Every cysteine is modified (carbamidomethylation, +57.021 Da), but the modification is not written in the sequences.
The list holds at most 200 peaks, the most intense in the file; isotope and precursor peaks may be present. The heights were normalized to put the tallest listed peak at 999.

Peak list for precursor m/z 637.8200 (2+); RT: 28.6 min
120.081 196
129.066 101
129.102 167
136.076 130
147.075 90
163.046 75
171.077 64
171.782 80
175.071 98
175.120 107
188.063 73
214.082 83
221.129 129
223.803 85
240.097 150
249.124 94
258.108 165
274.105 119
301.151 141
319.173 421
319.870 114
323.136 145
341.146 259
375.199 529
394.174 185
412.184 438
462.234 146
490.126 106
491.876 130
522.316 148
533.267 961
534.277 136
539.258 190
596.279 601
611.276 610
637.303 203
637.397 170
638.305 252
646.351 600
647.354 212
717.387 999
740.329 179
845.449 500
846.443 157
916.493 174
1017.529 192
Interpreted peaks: y1 (175.120); y4 (462.234); y5 (533.267); y6 (646.351); y7 (717.387); y8 (845.449); y9 (916.493); y10 (1017.529); b2 (258.108); b2-H2O (240.097); b3-H2O (341.146); b4-H2O (412.184); b6-H2O (611.276); int QTA (301.151); y6 iso1 (647.354)
Leading candidate: EQTAQAIAN(deam)TAR
Estimated confidence: 0.99
Modified residues: deamidation on N9
Molecular formula: C51H87N17O21
Precursor mass error: -0.6 ppm
Protein match: Ubiquitin carboxyl-terminal hydrolase 28 (USP28, Q96RU2)
Protein positions: 744-755
Protein's organism: Homo sapiens
Order not shown by the fragments: E1-Q2, N9-A11

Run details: Organism: Homo sapiens. Cleaved with trypsin. Fragmented using HCD.